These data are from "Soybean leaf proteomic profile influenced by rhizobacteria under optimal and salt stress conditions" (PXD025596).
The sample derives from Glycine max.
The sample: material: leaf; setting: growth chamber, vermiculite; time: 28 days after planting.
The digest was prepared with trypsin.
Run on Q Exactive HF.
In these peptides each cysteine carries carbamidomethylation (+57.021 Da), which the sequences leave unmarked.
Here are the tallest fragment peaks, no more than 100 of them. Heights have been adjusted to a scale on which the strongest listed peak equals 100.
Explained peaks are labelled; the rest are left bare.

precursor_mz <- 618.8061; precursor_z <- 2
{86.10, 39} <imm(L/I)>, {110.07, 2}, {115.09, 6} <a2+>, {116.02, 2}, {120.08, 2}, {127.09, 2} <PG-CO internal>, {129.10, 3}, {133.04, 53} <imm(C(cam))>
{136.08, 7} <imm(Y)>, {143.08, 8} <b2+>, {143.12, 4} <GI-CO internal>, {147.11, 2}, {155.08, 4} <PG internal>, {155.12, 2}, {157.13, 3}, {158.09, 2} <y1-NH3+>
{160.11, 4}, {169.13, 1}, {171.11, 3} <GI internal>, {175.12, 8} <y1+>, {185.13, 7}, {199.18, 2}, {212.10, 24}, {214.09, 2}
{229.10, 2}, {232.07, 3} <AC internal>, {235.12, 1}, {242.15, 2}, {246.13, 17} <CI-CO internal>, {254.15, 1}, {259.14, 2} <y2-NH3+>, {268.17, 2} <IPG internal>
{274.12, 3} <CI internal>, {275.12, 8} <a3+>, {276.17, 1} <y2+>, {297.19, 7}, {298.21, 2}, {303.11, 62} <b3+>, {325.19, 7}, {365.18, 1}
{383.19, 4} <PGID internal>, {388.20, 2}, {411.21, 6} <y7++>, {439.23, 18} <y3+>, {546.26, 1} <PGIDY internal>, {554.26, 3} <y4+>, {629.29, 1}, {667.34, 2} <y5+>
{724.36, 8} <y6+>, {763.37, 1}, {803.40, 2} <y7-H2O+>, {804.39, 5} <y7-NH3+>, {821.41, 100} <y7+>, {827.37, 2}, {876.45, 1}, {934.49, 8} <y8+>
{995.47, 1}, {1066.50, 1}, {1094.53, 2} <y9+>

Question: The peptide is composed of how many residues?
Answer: Length: 11 residues.

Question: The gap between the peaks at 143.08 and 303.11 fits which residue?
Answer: The distance between the peaks is 160.03, which fits the residue mass of cysteine (C) with carbamidomethylation, 160.03.

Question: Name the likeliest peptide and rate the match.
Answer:
#1 AACIPGIDYTR	0.99

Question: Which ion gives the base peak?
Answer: The m/z 821.41 peak is y7+, meaning the last 7 residues (PGIDYTR), charge 1+.

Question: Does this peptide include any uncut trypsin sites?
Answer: None.

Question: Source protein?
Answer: Bifunctional inhibitor/plant lipid transfer protein/seed storage helical domain-containing protein (LOC100797957, I1MZQ2), residues 81 to 91.

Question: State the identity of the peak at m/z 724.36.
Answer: Peak m/z 724.36 -> y6+: the last 6 residues (GIDYTR), charge 1+.